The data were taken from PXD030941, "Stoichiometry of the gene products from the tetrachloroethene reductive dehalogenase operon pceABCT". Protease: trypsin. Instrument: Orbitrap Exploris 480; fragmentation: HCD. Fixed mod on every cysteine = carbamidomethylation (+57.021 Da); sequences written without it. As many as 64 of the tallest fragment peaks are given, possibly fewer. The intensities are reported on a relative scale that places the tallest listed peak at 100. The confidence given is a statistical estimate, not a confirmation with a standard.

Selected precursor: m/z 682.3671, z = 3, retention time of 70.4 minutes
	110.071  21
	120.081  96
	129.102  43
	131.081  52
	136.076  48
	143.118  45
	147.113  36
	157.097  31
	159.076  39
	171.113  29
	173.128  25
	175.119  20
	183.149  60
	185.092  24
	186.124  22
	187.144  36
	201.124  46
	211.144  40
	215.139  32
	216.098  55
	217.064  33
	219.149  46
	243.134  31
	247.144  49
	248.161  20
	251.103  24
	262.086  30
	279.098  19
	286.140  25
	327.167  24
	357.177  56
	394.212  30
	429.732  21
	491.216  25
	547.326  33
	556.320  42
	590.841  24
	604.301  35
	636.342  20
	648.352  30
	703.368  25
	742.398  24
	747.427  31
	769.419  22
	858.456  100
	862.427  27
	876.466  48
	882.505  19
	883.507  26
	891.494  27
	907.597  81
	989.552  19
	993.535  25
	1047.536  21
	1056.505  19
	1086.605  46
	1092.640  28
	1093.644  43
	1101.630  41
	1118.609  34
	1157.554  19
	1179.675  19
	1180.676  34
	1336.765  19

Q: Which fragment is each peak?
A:
m/z 147.113: y1 +K
m/z 648.352: y6
m/z 747.427: y7 +V
m/z 876.466: y8 +E
m/z 989.552: y9 +L
m/z 1086.605: y10 +P
m/z 215.139: b2 +TL
m/z 491.216: b4 +EM(ox)
m/z 604.301: b5 +I
m/z 703.368: b6 +V
m/z 129.102: y1-H2O
m/z 186.124: y2-H2O
m/z 201.124: y4-NH3++
m/z 858.456: y8-H2O
m/z 429.732: y8-H2O++
m/z 187.144: a2

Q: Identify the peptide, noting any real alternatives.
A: TLEM(ox)IVQQPLEVTETLGK
Match probability: 0.99

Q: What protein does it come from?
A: Small ribosomal subunit protein uS9 (rpsI, A0A857DEI6), residues 44 to 61.

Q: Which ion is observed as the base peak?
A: At m/z 858.456: y8-H2O, corresponding to the last 8 residues (EVTETLGK), charge 1+ after loss of water.

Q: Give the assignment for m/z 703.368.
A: The m/z 703.368 peak is b6, meaning the first 6 residues (TLEMIV), charge 1+.